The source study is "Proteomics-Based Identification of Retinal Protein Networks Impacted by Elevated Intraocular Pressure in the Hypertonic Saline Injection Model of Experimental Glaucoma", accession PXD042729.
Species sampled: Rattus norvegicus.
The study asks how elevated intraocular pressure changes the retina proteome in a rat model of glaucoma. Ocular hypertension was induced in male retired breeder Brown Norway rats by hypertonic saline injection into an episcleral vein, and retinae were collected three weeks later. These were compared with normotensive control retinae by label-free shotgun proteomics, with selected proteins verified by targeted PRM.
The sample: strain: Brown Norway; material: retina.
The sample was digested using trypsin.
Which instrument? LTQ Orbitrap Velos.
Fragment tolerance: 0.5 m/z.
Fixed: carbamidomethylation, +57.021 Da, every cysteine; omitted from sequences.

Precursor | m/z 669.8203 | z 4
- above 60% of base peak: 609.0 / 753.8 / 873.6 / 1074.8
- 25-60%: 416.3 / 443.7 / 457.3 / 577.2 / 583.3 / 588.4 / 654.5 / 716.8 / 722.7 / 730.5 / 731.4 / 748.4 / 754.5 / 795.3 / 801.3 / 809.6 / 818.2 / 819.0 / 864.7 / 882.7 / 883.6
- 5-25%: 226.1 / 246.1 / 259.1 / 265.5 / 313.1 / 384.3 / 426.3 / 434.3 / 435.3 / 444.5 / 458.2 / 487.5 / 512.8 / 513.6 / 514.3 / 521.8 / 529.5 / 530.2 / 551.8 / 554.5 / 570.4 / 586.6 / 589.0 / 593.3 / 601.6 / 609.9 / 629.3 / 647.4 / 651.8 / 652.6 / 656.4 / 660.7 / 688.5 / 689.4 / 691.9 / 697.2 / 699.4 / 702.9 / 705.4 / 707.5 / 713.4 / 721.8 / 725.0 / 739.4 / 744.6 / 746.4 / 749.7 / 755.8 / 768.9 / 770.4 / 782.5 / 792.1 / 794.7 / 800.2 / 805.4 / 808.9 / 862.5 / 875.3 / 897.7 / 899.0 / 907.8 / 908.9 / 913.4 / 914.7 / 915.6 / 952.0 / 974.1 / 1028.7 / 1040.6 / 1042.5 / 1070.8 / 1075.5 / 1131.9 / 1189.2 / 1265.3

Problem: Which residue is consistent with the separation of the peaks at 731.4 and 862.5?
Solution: Delta = 131.1; match: methionine (M) (residue mass 131.0).

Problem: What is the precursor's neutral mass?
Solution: 2675.252 Da, from (m/z − 1.00728) × 4.

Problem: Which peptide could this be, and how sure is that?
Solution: LMHMADTIEEGTMPKEMSDIIQR
Certainty: confident

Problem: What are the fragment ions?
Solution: y(4)^2+ (265.5); y(3) (416.3); b(8)^2+ (457.3); b(9)^2+ (521.8); y(4) (529.5); y(10)^2+ (609.0); b(6) (699.4); y(6)-H2O (713.4); b(19)^3+ (716.8); y(12)^2+ (725.0); y(6) (731.4); y(13)^2+ (753.8); b(20)^3+ (754.5); b(7) (800.2); y(14)^2+ (818.2); y(7) (862.5); y(15)^2+ (882.7); b(16)-H2O^2+ (899.0); b(16)^2+ (907.8); b(8) (913.4); b(9) (1042.5); b(19)^2+ (1074.8)

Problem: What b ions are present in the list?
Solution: b6, b7, b8, b9, b16, b19 and b20.

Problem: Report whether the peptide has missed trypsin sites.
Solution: The peptide has 1, after K15.

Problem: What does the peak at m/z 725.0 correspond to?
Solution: m/z 725.0 is labelled y(12)^2+, which refers to the last 12 residues (TMPKEMSDIIQR), charge 2+.

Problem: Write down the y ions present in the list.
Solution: y3, y4, y6, y7, y10, y12, y13, y14 and y15.